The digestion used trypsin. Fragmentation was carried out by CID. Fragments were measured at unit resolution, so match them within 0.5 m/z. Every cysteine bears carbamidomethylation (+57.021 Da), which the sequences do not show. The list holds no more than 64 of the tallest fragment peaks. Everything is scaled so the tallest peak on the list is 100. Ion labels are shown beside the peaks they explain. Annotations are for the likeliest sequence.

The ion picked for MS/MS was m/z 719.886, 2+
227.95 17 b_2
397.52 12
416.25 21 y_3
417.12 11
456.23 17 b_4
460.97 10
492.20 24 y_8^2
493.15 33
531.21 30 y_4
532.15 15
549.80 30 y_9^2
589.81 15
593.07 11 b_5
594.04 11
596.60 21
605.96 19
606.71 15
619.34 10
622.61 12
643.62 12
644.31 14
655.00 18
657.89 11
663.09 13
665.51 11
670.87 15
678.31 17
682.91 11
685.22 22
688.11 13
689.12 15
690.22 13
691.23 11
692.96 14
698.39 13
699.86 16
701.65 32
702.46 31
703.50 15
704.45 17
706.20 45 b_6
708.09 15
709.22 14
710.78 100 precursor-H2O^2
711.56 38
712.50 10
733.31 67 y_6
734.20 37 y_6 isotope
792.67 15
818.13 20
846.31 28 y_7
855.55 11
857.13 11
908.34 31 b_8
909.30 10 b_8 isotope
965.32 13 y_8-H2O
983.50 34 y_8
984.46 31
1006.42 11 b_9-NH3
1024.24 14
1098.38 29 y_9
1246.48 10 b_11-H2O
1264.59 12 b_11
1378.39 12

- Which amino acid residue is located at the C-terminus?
  The residue is arginine (R).

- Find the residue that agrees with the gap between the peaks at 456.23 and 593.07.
  Taking the difference yields 136.84, in agreement with histidine (H), residue mass 137.06.

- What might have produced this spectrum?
  LNIDHLSDDKLR (confidence 99%)

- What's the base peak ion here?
  The peak at m/z 710.78 comes from precursor-H2O^2, that is, the whole peptide after loss of water.